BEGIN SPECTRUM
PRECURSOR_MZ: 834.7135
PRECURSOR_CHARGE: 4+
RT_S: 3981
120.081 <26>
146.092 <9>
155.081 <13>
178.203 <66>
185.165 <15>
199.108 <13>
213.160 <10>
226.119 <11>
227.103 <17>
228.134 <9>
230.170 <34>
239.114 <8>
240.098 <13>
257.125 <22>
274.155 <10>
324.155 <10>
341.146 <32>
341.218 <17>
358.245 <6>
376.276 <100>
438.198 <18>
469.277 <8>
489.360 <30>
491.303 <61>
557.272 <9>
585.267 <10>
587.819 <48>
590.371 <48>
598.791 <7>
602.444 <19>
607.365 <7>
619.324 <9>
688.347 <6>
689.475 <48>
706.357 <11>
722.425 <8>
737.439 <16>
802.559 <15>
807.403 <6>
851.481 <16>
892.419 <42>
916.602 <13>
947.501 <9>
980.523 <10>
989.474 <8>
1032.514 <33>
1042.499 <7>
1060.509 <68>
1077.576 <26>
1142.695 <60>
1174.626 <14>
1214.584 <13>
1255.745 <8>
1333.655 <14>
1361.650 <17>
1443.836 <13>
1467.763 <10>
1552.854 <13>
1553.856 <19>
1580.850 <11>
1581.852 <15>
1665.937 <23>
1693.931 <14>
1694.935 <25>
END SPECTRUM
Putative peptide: LVQQPQNASTFINRPALGILPPENFVDK[+229.1629]
Confidence: 90%
Molecular formula: C149[13C]4H244N39[15N]O43 | Calculated mass: 3334.8241 Da | Error: +0.3 ppm | Matched intensity: 39% | Bond coverage: 11 of 27 | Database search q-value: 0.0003 | Protein's organism: Mus musculus
Fragment ions: {"120.081": "imm F", "185.165": "a2", "213.160": "b2", "230.170": "cleaved tag", "324.155": "int. PPE", "341.146": "int. PEN", "341.218": "b3", "376.276": "y1", "438.198": "int. PPEN", "469.277": "b4", "491.303": "y2", "585.267": "int. PPENF", "587.819": "y8++", "590.371": "y3", "737.439": "y4", "851.481": "y5", "980.523": "y6", "1077.576": "y7", "1174.626": "y8"}

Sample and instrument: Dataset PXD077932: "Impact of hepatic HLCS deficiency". The sample was sourced from Mus musculus. Conditions of this sample: run type: fraction series; material: liver; genotype: Hlcs floxed; time: 24 h fasted; tmt mix: eGFP-injected control and iCre-injected Hlcs liver knockout; fraction: 6. Digestion protease: trypsin. The mass spectrometer used was Orbitrap Fusion Lumos, with HCD as the fragmentation method.